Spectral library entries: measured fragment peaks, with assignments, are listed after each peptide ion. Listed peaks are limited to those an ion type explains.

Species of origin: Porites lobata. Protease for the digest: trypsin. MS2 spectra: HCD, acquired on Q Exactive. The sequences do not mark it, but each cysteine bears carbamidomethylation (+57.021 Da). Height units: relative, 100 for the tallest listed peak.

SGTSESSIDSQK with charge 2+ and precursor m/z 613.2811
86.10 <15> [immonium L/I]
101.07 <6> [immonium Q]
102.06 <10> [immonium E]
117.07 <14> [a2]
129.10 <27> [y1-H2O]
130.09 <11> [y1-NH3]
141.07 <15> [internal-GT-H2O]
145.06 <35> [b2]
147.11 <32> [y1]
159.08 <36> [internal-GT]
161.09 <12> [internal-TS-CO]
171.08 <25> [internal-TS-H2O]
189.09 <23> [internal-TS]
199.07 <12> [internal-SE-H2O]
216.10 <7> [internal-SQ]
217.08 <18> [internal-SE]
218.11 <12> [a3]
228.10 <23> [b3-H2O]
246.11 <41> [b3]
257.16 <6> [y2-H2O]
258.14 <10> [y2-NH3]
275.17 <10> [y2]
286.10 <10> [internal-SES-H2O]
304.11 <6> [internal-SES]
313.11 <6> [internal-DSQ-H2O]
315.13 <31> [b4-H2O]
331.12 <7> [internal-DSQ]
333.14 <5> [b4]
362.20 <42> [y3]
444.17 <16> [b5-H2O]
477.23 <35> [y4]
481.73 <8> [y9-H2O++]
531.20 <5> [b6-H2O]
532.25 <28> [y10-H2O++]
560.76 <12> [y11-H2O++]
590.31 <18> [y5]
604.27 <16> [parent-H2O++]
677.35 <39> [y6]
746.37 <6> [y7-H2O]
764.38 <100> [y7]
875.41 <11> [y8-H2O]
962.44 <6> [y9-H2O]
980.45 <54> [y9]
1081.50 <5> [y10]
Certainty: 0.99

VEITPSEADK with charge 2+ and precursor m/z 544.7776
84.04 <14> [immonium E-H2O]
84.08 <10> [immonium K-NH3]
86.10 <83> [immonium L/I]
88.04 <7> [immonium D]
102.06 <16> [immonium E]
129.10 <24> [y1-H2O]
130.09 <11> [y1-NH3]
147.11 <21> [y1]
185.09 <2> [internal-PS]
187.14 <11> [internal-IT-CO]
197.13 <9> [internal-IT-H2O]
201.09 <2> [internal-EA]
201.12 <86> [a2]
215.14 <19> [internal-IT]
217.08 <3> [internal-SE]
225.12 <2> [internal-EI-H2O]
229.12 <100> [b2]
243.13 <3> [internal-EI]
244.13 <2> [y2-H2O]
262.14 <5> [y2]
286.14 <9> [internal-TPS]
323.66 <14> [y6++]
333.18 <7> [y3]
342.20 <7> [b3]
374.18 <5> [y7++]
385.17 <5> [internal-PSEA]
421.72 <2> [y8-H2O++]
462.22 <2> [y4]
500.20 <10> [internal-PSEAD]
628.29 <5> [y6-H2O]
646.30 <67> [y6]
729.34 <2> [y7-H2O]
747.35 <34> [y7]
860.44 <38> [y8]
989.47 <5> [y9]
Certainty: 0.99

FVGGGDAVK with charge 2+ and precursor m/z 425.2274
72.08 <33> [immonium V]
84.08 <8> [immonium K-NH3]
120.08 <100> [immonium F]
129.10 <9> [y1-H2O]
130.09 <5> [y1-NH3]
147.11 <12> [y1]
219.15 <86> [a2]
246.18 <5> [y2]
247.14 <10> [b2]
287.10 <4> [internal-GGGD]
317.22 <4> [y3]
546.29 <1> [y6]
603.31 <39> [y7]
702.38 <1> [y8]
Certainty: 0.99

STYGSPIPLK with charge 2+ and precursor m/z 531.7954
74.06 <6> [immonium T]
84.08 <9> [immonium K-NH3]
86.10 <70> [immonium L/I]
129.10 <16> [y1-H2O]
130.09 <13> [y1-NH3]
136.08 <100> [immonium Y]
147.11 <29> [y1]
161.09 <41> [a2]
171.08 <6> [b2-H2O]
189.09 <29> [b2]
260.20 <6> [y2]
308.12 <4> [internal-YGS]
318.71 <8> [y6-H2O++]
334.14 <8> [b3-H2O]
339.24 <6> [y3-H2O]
357.25 <77> [y3]
567.39 <16> [y5]
654.42 <9> [y6]
693.43 <4> [y7-H2O]
711.44 <30> [y7]
874.50 <26> [y8]
Certainty: 0.99

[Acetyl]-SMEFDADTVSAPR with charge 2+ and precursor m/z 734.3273
102.06 <4> [a1]
104.05 <49> [immonium M]
120.08 <14> [immonium F]
173.13 <2> [internal-TV-CO]
175.12 <13> [y1]
201.12 <4> [internal-TV]
217.08 <2> [internal-DT]
233.10 <8> [a2]
235.11 <4> [internal-FD-CO]
243.08 <58> [b2-H2O]
249.12 <3> [internal-EF-CO]
254.16 <3> [y2-H2O]
255.14 <11> [y2-NH3]
259.11 <3> [internal-EF-H2O]
261.09 <78> [b2]
263.10 <6> [internal-FD]
272.17 <100> [y2]
277.12 <2> [internal-EF]
343.21 <28> [y3]
362.14 <3> [a3]
372.12 <5> [b3-H2O]
374.13 <5> [internal-EFD-H2O]
390.13 <53> [b3]
392.15 <4> [internal-EFD]
430.24 <42> [y4]
449.17 <3> [internal-FDAD]
523.19 <5> [internal-MEFD]
529.31 <13> [y5]
537.20 <9> [b4]
630.36 <26> [y6]
634.22 <2> [b5-H2O]
652.23 <6> [b5]
723.27 <6> [b6]
745.38 <26> [y7]
798.41 <3> [y8-H2O]
816.42 <29> [y8]
913.44 <3> [y9-H2O]
921.32 <2> [b8-H2O]
931.45 <47> [y9]
939.34 <2> [b8]
1060.51 <3> [y10-H2O]
1078.52 <40> [y10]
1189.55 <3> [y11-H2O]
1207.56 <7> [y11]
Certainty: 0.99

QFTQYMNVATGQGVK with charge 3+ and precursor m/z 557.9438
120.08 <10> [immonium F]
129.10 <11> [y1-H2O]
130.09 <7> [y1-NH3]
136.08 <43> [immonium Y]
143.12 <4> [internal-VA-CO]
145.10 <3> [internal-AT-CO]
147.11 <13> [y1]
171.11 <4> [internal-VA]
173.09 <5> [internal-AT]
186.09 <6> [internal-GQ]
186.12 <13> [internal-NV-CO]
212.10 <6> [internal-TQ-H2O]
214.12 <7> [internal-NV]
230.11 <15> [internal-TQ]
243.11 <5> [internal-GQG]
246.09 <16> [internal-MN]
246.18 <4> [y2]
248.14 <8> [a2]
259.11 <4> [b2-NH3]
267.12 <5> [internal-YM-CO]
276.13 <7> [b2]
285.16 <3> [internal-NVA]
287.14 <3> [internal-TGQ]
292.13 <5> [internal-QY]
295.11 <3> [internal-YM]
295.17 <3> [y6++]
303.20 <23> [y3]
321.68 <4> [y7-H2O++]
342.18 <2> [internal-GQGV]
344.16 <5> [internal-TGQG]
359.17 <12> [b3-H2O]
360.16 <6> [b3-NH3]
371.22 <3> [y8-H2O++]
377.18 <11> [b3]
393.18 <6> [internal-TQY]
409.15 <5> [internal-YMN]
414.23 <4> [y4-NH3]
423.17 <2> [internal-QYM]
431.26 <5> [y4]
487.23 <16> [b4-H2O]
488.21 <8> [b4-NH3]
488.28 <34> [y5]
505.24 <13> [b4]
508.22 <3> [internal-YMNV]
540.24 <3> [internal-FTQY]
571.32 <3> [y6-H2O]
589.33 <82> [y6]
640.31 <5> [a5]
642.36 <17> [y7-H2O]
650.29 <23> [b5-H2O]
651.28 <25> [b5-NH3]
660.37 <100> [y7]
668.30 <34> [b5]
741.42 <3> [y8-H2O]
759.44 <18> [y8]
781.33 <7> [b6-H2O]
799.34 <8> [b6]
855.47 <5> [y9-H2O]
856.45 <5> [y9-NH3]
873.48 <20> [y9]
895.37 <14> [b7-H2O]
896.37 <8> [b7-NH3]
913.39 <12> [b7]
995.43 <4> [b8-NH3]
Certainty: 0.99